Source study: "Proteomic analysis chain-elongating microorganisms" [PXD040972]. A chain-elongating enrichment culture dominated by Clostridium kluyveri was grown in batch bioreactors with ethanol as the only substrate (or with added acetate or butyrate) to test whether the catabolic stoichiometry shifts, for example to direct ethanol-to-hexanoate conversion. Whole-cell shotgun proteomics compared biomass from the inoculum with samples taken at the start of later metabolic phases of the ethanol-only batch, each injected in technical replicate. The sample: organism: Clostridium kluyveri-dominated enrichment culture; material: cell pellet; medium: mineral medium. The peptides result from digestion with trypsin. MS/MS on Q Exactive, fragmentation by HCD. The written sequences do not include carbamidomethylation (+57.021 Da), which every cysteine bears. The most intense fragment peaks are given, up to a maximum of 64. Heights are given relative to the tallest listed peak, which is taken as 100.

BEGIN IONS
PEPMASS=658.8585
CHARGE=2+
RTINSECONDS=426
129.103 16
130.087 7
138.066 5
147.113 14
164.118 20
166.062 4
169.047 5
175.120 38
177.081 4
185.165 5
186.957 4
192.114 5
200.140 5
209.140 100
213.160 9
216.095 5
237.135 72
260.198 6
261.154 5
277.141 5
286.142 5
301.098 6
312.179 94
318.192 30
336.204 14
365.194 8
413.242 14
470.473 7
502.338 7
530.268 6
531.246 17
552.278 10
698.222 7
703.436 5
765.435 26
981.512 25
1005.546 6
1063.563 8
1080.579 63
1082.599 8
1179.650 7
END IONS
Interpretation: HVVSEPIKDHR (confidence 99%)
Share of listed intensity explained: 70%
Backbone bonds with an ion: 6 of 10
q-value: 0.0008
Residues whose order the peaks leave open: S4-E5, P6-D9
Peak identities: 175.120 [y1], 209.140 [a2], 237.135 [b2], 312.179 [y2], 318.192 [b3-H2O], 336.204 [b3], 552.278 [b5], 765.435 [y6], 981.512 [y8], 1005.546 [b9], 1063.563 [y9-NH3], 1080.579 [y9], 1179.650 [y10]